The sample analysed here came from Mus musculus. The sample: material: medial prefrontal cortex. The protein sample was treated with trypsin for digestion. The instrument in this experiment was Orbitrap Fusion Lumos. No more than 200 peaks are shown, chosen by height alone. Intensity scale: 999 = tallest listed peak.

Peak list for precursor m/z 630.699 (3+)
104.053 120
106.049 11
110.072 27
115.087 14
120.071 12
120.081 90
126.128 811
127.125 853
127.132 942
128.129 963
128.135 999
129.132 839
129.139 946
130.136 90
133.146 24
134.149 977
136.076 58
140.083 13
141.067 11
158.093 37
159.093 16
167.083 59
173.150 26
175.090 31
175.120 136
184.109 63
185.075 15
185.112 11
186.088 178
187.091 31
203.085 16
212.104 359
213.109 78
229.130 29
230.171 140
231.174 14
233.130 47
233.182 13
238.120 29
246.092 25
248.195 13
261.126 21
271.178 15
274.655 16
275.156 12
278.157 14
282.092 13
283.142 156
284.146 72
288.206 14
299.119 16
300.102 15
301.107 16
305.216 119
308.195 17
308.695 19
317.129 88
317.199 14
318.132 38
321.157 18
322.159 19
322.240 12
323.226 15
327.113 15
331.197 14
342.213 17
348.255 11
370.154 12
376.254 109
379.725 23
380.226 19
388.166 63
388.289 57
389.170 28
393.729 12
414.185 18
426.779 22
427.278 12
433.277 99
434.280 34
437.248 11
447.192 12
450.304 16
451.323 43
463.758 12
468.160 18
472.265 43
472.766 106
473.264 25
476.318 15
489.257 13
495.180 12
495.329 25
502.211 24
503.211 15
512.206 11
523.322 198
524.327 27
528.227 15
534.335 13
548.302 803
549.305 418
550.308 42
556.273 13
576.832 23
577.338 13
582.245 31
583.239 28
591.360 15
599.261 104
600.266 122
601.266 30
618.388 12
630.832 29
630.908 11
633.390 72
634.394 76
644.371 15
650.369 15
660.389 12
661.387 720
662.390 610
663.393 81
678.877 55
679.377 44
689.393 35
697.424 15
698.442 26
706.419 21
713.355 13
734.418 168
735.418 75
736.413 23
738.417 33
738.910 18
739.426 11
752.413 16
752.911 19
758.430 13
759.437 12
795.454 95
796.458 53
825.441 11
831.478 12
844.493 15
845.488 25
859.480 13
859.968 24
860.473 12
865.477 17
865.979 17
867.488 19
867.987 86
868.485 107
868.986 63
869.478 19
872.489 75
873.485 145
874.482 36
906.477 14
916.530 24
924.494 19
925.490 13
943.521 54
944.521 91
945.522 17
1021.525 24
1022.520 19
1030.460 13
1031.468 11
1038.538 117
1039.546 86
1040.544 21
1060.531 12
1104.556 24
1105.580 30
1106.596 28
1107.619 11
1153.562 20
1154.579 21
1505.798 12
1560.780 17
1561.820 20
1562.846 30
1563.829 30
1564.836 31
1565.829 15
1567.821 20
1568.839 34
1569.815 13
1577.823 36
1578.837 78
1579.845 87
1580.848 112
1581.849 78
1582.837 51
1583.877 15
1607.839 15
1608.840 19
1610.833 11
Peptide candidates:
#1 [+304.2071]-K[+304.2071]DNEGFGFVLR	0.90
Modifications: a TMTpro tag on the N-terminus and a TMTpro tag on K1; Formula: C74[13C]14H138N18[15N]4O23; Monoisotopic mass: 1889.0656 Da; Bond coverage: 10 of 10; From protein: SH3 and multiple ankyrin repeat domains protein 2 (Shank2, Q80Z38); Taxon: Mus musculus; Neutral mass: 1889.075 Da; Stretches of unproven order: none
Annotation:
175.12: y1 +R
288.21: y2 +L
534.34: y4 +FV
591.36: y5 +G
795.45: y7 +GF
924.49: y8 +E
1038.54: y9 +N
1153.56: y10 +D
426.78: b2++ +[+304.2071]-K[+304.2071]D
576.83: b5++ +NEG
650.37: b6++ +F
678.88: b7++ +G
752.41: b8++ +F
158.09: y1-NH3
271.18: y2-NH3
906.48: y8-H2O
1021.53: y9-NH3
120.08: F immonium
305.22: whole tag
126.13: reporter
127.13: reporter
127.13: reporter
128.13: reporter
128.14: reporter
129.13: reporter
129.14: reporter
130.14: reporter
133.15: reporter
134.15: reporter
427.28: b2++ iso1
577.34: b5++ iso1
679.38: b7++ iso1
752.91: b8++ iso1
796.46: y7 iso1
925.49: y8 iso1
1022.52: y9-NH3 iso1
1039.55: y9 iso1
1040.54: y9 iso2